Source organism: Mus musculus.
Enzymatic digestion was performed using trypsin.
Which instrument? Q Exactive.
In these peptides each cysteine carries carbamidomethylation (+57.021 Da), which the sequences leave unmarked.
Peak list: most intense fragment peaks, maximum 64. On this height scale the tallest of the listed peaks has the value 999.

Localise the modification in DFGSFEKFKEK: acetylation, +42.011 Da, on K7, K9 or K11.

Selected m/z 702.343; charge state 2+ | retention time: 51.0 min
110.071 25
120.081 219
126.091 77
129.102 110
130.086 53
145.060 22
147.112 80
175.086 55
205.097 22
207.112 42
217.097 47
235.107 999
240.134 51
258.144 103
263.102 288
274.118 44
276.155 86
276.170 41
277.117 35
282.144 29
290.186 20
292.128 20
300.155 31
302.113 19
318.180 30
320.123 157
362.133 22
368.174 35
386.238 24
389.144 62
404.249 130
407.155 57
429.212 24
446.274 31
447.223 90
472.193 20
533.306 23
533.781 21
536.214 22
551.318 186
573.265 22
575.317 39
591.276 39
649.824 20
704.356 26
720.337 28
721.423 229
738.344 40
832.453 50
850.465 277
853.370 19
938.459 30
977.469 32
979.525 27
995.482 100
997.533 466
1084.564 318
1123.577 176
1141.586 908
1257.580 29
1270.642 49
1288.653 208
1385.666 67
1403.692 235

Looking at y(3) at 404.249, y(4) at 551.318 and b(7) at 853.370, the match is with K7, not with K9. Ion evidence (y(2) at 276.155, y(3) at 404.249 and y(4) at 551.318) fits K7, not K11. K7 carries the modification: DFGSFEK(+42.01)FKEK.

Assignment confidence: 99%
Peak identities:
immonium F 120.08
immonium K(ac)-17 126.09
y(1)-18 129.10
y(1)-17 130.09
int GS 145.06
y(1) 147.11
int FG 205.10
a(2) 235.11
y(2)-18 258.14
b(2) 263.10
y(2) 276.16
int FK 276.17
int FE 277.12
int EK(+42.01)-18 282.14
int K(+42.01)F-28 290.19
a(3) 292.13
int EK(+42.01) 300.16
b(3)-18 302.11
int K(+42.01)F 318.18
b(3) 320.12
y(3)-18 386.24
b(4)-18 389.14
y(3) 404.25
b(4) 407.16
int FEK(+42.01)-18 429.21
int K(+42.01)FK 446.27
int FEK(+42.01) 447.22
y(4)-18 533.31
y(8)-18^2+ 533.78
b(5)-18 536.21
y(4) 551.32
int EK(+42.01)FK 575.32
y(5) 721.42
y(6)-18 832.45
y(6) 850.47
b(7) 853.37
y(7)-18 979.53
y(7) 997.53
y(8) 1084.56
y(9)-18 1123.58
y(9) 1141.59
b(10) 1257.58
y(10)-18 1270.64
y(10) 1288.65